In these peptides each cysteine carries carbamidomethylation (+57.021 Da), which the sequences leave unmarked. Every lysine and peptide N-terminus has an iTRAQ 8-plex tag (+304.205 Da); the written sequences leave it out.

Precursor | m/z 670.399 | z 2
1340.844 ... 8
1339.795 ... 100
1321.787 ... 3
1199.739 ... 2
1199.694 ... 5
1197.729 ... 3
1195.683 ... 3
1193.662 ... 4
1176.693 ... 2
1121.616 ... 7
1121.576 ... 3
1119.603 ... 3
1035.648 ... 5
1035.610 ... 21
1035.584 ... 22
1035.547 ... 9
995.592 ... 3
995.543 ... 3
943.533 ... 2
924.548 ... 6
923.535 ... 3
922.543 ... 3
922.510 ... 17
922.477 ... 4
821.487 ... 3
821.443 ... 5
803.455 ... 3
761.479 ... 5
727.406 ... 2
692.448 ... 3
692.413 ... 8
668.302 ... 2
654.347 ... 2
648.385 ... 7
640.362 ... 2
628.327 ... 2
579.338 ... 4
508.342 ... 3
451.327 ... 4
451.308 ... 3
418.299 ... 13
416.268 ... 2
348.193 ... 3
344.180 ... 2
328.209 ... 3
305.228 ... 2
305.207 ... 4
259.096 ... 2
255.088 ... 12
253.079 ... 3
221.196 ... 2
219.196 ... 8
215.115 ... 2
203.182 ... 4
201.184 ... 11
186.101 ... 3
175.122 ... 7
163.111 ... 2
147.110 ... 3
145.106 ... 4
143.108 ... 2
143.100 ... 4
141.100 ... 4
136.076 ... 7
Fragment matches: prec 1339.795, y8 922.510, b1 418.299, y6 692.413, Y immonium 136.076, b3 648.385, y1 175.122, b5 924.548, y7 821.443, b4 761.479, y5 579.338, b6 995.592, LYA internal 348.193, y7-18 803.455, y2-17 215.115, y4 416.268
ID: LTELYALGR 99%
Theoretical neutral mass: 1338.7814 Da
Intensity explained: 47%
Bonds covered: 7 of 8
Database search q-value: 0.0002
Protein's organism: Arachis hypogaea
Precursor neutral mass: 1338.783 Da

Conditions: The sample analysed here came from Arachis hypogaea. Proteomic identification and quantitation of peanut shells under different treatment conditions. Samples were iTRAQ-labelled, pooled into two multiplexed sets, and each set was separated into high-pH reversed-phase fractions analysed by LC-MS/MS. Recorded for this sample: run type: fraction series; material: shell; extract: high-pH reversed-phase peptide fraction; itraq channels: mixed treatment conditions. Proteolytic enzyme: trypsin. The peptides were measured on TripleTOF 5600.